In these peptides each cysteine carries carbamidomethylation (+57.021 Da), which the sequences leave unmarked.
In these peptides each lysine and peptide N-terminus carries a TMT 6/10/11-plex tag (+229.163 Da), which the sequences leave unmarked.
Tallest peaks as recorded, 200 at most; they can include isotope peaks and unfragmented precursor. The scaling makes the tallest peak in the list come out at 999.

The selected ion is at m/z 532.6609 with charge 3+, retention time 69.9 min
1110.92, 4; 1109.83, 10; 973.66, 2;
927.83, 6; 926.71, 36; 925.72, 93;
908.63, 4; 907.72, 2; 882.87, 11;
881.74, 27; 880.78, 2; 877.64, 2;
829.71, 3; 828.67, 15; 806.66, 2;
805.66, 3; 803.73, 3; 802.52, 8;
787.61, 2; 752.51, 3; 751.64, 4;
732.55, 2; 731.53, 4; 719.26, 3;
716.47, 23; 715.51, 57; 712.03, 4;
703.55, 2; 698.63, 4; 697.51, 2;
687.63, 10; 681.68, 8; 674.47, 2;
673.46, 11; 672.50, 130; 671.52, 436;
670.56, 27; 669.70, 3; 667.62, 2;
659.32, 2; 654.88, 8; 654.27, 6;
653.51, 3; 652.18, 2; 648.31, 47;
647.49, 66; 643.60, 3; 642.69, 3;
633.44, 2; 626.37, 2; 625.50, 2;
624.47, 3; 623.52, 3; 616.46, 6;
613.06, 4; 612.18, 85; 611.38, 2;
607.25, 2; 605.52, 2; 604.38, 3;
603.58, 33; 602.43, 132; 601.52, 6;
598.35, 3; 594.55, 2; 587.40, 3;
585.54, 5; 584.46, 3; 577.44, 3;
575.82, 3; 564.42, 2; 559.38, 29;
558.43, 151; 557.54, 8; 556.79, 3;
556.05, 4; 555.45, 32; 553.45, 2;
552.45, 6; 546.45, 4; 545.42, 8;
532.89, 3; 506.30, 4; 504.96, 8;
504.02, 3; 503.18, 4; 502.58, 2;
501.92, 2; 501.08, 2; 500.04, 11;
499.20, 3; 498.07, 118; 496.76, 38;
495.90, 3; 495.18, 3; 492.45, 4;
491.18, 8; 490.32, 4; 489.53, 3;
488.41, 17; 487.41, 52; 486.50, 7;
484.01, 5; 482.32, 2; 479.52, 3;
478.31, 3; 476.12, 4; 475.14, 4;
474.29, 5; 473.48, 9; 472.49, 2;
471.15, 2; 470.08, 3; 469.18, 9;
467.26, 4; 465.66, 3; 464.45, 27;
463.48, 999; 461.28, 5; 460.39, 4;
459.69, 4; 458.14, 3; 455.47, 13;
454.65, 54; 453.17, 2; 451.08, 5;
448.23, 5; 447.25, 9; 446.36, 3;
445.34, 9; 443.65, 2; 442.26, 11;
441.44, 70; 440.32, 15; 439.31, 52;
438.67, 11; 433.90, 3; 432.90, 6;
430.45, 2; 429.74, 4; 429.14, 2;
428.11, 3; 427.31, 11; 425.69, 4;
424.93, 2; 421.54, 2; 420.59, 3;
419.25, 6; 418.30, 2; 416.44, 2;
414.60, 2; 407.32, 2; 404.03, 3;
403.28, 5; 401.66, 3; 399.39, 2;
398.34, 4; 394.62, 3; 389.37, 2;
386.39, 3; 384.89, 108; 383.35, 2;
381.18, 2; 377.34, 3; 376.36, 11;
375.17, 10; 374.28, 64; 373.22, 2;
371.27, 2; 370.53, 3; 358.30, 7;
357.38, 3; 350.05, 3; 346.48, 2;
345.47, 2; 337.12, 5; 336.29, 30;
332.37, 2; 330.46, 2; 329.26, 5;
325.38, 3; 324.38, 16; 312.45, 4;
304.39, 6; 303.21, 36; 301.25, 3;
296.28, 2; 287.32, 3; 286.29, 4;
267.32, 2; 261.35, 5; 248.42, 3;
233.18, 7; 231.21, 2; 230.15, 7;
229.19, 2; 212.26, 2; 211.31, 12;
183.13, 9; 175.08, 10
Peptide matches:
1. ASGIIPLLDLAQR, 99%
Modifications: only the fixed ones; Elemental formula: C69[13C]4H127N18[15N]O20; Calculated monoisotopic mass: 1594.9609 Da; Share of listed intensity explained: 75%; Cleavages seen: 8 of 12; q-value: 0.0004
Interpreted peaks:
303.21: y2
374.28: y3
487.41: y4
602.43: y5
715.51: y6
925.72: y8
463.48: y8++
558.43: b4
671.52: b5
336.29: b5++
384.89: b6++
881.74: b7
441.44: b7++
498.07: b8++
555.45: b9++
612.18: b10++
647.49: b11++
375.17: y3 M+1
488.41: y4 M+1
559.38: b4 M+1
603.58: y5 M+1
672.50: b5 M+1
716.47: y6 M+1
882.87: b7 M+1
926.71: y8 M+1

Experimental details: The specimen is from Pelagomonas calceolata. Recorded for this sample: strain: CCMP1756; material: cells; medium: Aquil synthetic seawater; mixed conditions: iron replete, deplete and resupply at high and low light, day and night, plus pooled reference; fraction: 9. Proteolysis: trypsin. Data were collected with CID fragmentation on LTQ Orbitrap Velos. Fragment m/z values are accurate only to about 0.5.